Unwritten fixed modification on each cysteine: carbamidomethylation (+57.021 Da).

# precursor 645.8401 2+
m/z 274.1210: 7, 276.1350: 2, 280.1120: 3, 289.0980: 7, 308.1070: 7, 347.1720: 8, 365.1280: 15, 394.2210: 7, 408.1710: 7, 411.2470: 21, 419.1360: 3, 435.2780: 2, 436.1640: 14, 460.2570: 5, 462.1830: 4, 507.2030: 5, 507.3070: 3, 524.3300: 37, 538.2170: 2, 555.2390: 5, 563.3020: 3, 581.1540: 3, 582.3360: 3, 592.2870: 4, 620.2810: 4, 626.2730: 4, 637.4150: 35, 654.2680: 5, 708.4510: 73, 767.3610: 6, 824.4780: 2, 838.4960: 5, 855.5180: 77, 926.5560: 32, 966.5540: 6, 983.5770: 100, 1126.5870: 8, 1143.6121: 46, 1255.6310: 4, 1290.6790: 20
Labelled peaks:
ion	m/z
y3 +HVR	411.2470
y4 +L	524.3300
y5 +I	637.4150
y6 +A	708.4510
y7 +F	855.5180
y8 +A	926.5560
y9 +G	983.5770
y10 +C	1143.6121
b2 +FC	308.1070
b3 +G	365.1280
b4 +A	436.1640
b6 +FA	654.2680
b7 +I	767.3610
y3-NH3	394.2210
y4-NH3	507.3070
y7-NH3	838.4960
y9-NH3	966.5540
y10-NH3	1126.5870
a2	280.1120
a4	408.1710
a6	626.2730
precursor	1290.6790
int(GAF)	276.1350
int(CGA)	289.0980
int(GAFA)	347.1720
Candidate: FCGAFAILHVR 99%
Chemical formula: C60H91N17O13S
Calculated mass: 1289.6703 Da
Precursor mass error: -3.6 ppm
Backbone bonds with an ion: 8 of 10
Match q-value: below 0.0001
Measured neutral mass: 1289.666 Da
Residues whose order the peaks leave open: H9-R11

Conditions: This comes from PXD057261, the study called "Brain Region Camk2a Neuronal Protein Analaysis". Derived from Mus musculus. Camk2a+ excitatory neurons in mice were labelled in vivo with a cell-type-specific BONCAT tool (mutant PheRS expressed under Camk2a-Cre), brain regions were dissected, and labelled nascent proteins were enriched and analysed by LC-MS. These runs compare cortex from a BONCAT transgenic mouse with a wild-type background control to identify labelled neuronal proteins. Enzyme: trypsin. Acquisition was done on timsTOF Pro.